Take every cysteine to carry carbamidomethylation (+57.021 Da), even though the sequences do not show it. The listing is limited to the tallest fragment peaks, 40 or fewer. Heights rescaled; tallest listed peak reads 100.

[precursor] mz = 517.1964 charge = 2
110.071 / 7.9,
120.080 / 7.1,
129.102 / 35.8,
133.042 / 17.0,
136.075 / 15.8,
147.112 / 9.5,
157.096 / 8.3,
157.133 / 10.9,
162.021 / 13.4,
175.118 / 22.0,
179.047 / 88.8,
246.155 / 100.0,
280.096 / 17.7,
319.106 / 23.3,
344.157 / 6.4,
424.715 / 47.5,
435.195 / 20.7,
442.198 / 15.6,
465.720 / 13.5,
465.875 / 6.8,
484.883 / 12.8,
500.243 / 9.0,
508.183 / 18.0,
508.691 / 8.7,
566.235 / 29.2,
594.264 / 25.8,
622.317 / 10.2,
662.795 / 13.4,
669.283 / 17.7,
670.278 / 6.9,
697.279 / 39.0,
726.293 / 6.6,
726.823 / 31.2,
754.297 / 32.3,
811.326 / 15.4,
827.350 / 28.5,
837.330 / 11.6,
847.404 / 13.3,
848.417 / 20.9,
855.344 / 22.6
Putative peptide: RYDMMGTC
Certainty: high, 99%
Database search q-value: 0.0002
From protein: IgGFc-binding protein (FCGBP, Q9Y6R7)
Protein positions: 487-494
Neutral mass: 1032.378 Da
Order not fixed by the main ion series: R1-D3
Peak labels: 133.04 (imm C(cam)), 136.08 (imm Y), 179.05 (y1), 280.10 (y2), 319.11 (y3-H2O), 435.20 (b3), 566.24 (b4), 669.28 (a5), 697.28 (b5), 754.30 (b6), 827.35 (a7), 837.33 (b7-H2O), 855.34 (b7)

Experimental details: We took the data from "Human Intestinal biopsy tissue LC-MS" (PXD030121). Organism: Homo sapiens. Sample conditions: material: colon biopsy tissue; clinical group: severe ulcerative colitis; treatment: none (no infliximab history). Protease for the digest: trypsin. Recorded with HCD fragmentation (instrument: Orbitrap Exploris 480).